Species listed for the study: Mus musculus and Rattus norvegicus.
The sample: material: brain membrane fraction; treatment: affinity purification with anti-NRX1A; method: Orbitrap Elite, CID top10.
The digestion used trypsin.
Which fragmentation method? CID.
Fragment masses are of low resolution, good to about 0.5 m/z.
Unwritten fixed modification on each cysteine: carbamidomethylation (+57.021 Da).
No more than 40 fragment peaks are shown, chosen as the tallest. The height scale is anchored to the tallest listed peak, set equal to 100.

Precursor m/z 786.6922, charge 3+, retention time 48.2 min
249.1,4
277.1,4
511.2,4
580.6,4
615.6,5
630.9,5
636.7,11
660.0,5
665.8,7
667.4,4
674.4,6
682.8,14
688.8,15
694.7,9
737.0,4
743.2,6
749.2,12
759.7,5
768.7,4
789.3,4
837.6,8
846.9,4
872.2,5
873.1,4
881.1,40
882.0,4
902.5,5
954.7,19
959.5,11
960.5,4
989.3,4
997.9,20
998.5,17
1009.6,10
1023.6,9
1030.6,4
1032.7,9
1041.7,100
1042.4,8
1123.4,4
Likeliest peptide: LYSSM(+15.99)SDTNLAEAGLN(+0.98)YHAQR (95%)
PTMs: oxidation on M5 and deamidation on N16
Molecular formula: C99H152N28O37S
Monoisotopic mass: 2357.0594 Da
Error: -2.0 ppm
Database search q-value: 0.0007
Neutral mass: 2357.055 Da
Stretches of unproven order: D7-A11, H18-R21
Peak annotations: 1041.7 is y19++, 881.1 is y16++, 997.9 is y18++, 954.7 is y17++, 688.8 is y19-H2O+++, 749.2 is y20+++, 959.5 is y8, 636.7 is y17+++, 1032.7 is y19-H2O++, 694.7 is y19+++, 837.6 is y15++, 665.8 is y18+++, 674.4 is y5, 902.5 is y7, 789.3 is y6, 249.1 is a2, 960.5 is y8 iso1, 511.2 is y4, 277.1 is b2, 667.4 is b6-H2O, 580.6 is y10++, 1030.6 is y9